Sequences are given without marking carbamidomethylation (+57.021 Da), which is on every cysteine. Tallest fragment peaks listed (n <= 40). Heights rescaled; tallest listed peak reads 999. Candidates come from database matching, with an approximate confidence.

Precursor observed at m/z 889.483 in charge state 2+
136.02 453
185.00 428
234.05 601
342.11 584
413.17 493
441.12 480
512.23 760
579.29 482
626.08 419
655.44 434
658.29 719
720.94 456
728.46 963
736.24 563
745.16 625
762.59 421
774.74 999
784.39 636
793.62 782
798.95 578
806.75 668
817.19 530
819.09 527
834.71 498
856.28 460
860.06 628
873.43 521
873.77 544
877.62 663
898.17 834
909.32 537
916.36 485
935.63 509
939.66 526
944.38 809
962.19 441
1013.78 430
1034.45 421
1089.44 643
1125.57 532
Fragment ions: y2 (234.05), y7 (834.71), b8 (944.38)
Rank 1: RSNQVFLVPFDQLSK
Confidence in the match: possible, 60%
Next best: none of these - possible, 40%

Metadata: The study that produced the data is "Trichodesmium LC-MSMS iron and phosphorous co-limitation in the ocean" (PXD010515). The material is from Trichodesmium erythraeum IMS101. Experimental condition: strain: IMS101. Protease used: trypsin. The experiment used Orbitrap Fusion as its mass spectrometer. Fragment m/z values are accurate only to about 0.5.